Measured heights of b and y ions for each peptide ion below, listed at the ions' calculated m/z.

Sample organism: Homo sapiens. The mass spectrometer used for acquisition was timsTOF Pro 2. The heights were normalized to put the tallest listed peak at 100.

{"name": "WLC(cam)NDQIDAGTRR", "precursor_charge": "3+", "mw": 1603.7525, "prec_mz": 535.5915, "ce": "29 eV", "mz": [300.171,458.752,516.265,560.326,573.286,653.302,675.353,709.844,788.437], "rel_int": [35,83,84,55,60,100,58,42,23], "ion": ["b2","y8^2","y9^2","y5","y10^2","y11^2","y6","y12^2","y7"]}

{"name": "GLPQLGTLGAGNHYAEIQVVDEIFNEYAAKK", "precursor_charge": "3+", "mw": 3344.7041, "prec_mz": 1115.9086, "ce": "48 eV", "mz": [417.282,509.308,566.330,606.817,664.330,667.377,709.388,713.864,763.398,823.431,827.428,908.520,960.502,970.499,984.010,1010.037,1065.541,1083.583,1212.626,1219.603,1255.122,1283.632,1327.653,1340.174,1419.209,1426.721,1475.751,1525.790,1536.259], "rel_int": [9,9,100,52,36,29,24,48,38,11,50,25,13,9,21,47,65,10,18,19,44,19,9,25,46,74,64,40,23], "ion": ["y4","b5","b6","y10^2","y11^2","b7","y6","y12^2","y13^2","y7","y14^2","b10","b19^2","y8","y17^2","b20^2","y18^2","y9","y10","y21^2","y22^2","y23^2","y11","y24^2","y26^2","y12","y27^2","y13","b29^2"]}

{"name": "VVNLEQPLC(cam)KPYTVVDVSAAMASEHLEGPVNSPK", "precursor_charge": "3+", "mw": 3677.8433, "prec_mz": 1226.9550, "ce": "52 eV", "mz": [426.271,683.372,783.883,827.426,1021.535,1092.572,1293.643,1364.680,1426.720,1491.241], "rel_int": [58,31,14,100,76,95,31,58,15,72], "ion": ["b4","b6","y15^2","y8","b18^2","b20^2","y12","y13","b26^2","b27^2"]}

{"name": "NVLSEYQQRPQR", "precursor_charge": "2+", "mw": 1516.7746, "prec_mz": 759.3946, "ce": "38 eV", "mz": [327.203,400.230,556.331,706.341,812.449], "rel_int": [82,14,15,100,29], "ion": ["b3","y3","y4","b6","y6"]}

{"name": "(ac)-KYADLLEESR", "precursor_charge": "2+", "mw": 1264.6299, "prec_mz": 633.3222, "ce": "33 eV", "mz": [405.213,520.240,633.320,633.324,875.451,1091.526], "rel_int": [27,21,100,82,10,22], "ion": ["b3","b4","y5","b5","b7","b9"]}

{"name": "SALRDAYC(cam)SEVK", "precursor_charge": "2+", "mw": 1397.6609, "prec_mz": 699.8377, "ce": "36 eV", "mz": [375.224,614.326,622.286,777.389,785.350,856.387,937.420,971.414,1024.452,1153.494,1252.563], "rel_int": [100,17,39,30,9,20,10,42,14,75,59], "ion": ["y3","b6","y5","b7","y6","y7","b8","y8","b9","b10","b11"]}

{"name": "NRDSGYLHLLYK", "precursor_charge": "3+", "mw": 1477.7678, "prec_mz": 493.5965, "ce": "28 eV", "mz": [337.205,423.260,472.223,528.765,530.232,536.344,673.403,693.295,806.379], "rel_int": [38,28,27,37,28,66,70,22,100], "ion": ["y5^2","y3","b8^2","b9^2","b5","y4","y5","b6","b7"]}

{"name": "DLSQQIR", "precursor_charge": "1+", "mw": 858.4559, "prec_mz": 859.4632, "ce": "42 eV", "mz": [416.262,544.320,572.267,631.352,685.352], "rel_int": [34,16,76,96,100], "ion": ["y3","y4","b5","y5","b6"]}

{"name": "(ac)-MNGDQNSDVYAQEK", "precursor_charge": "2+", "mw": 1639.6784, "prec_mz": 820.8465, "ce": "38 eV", "mz": [276.155,288.101,345.123,404.214,460.150,475.251,588.208,638.314,702.251,737.383,789.283,852.410,904.310,939.442,1003.379,1053.485,1166.442,1181.543,1296.570,1353.592,1467.635,1494.580], "rel_int": [68,27,32,40,29,68,40,100,7,9,7,66,7,43,26,83,7,9,19,24,7,9], "ion": ["y2","b2","b3","y3","b4","y4","b5","y5","b6","y6","b7","y7","b8","y8","b9","y9","b10","y10","y11","y12","y13","b13"]}

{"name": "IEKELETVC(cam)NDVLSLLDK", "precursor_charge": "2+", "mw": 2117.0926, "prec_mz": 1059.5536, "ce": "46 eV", "mz": [500.271,613.356,688.424,787.492,843.446,902.519,942.514,1016.562,1176.593,1376.709,1505.752,1618.836], "rel_int": [62,100,15,46,25,27,30,53,25,35,46,12], "ion": ["b4","b5","y6","y7","b7","y8","b8","y9","y10","y12","y13","y14"]}

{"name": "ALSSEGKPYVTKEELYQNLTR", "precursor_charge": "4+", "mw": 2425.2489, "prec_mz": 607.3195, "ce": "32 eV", "mz": [276.167,389.251,488.235,503.294,516.772,631.343,631.352,647.344,697.867,770.404,794.416,877.460,907.500,933.468,1036.542,1165.585,1293.680,1394.727], "rel_int": [16,16,7,69,19,16,100,36,35,27,25,38,19,26,21,14,14,7], "ion": ["y2","y3","b5","y4","b10^2","b12^2","y5","y10^2","y11^2","b8","y6","y14^2","y7","b9","y8","y9","y10","y11"]}

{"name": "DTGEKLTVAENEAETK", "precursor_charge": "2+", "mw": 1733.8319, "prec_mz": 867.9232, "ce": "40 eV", "mz": [248.160,274.103,403.146,448.240,531.241,577.283,644.325,691.326,745.373,820.368,844.441,891.405,915.478,990.474,1044.521,1091.521,1204.606,1287.606,1332.701,1358.643,1487.686], "rel_int": [10,71,62,45,38,13,90,46,57,35,75,82,32,59,44,47,100,26,29,40,41], "ion": ["y2","b3","b4","y4","b5","y5","b6","y6","b7","y7","b8","y8","b9","y9","b10","y10","y11","b12","y12","b13","b14"]}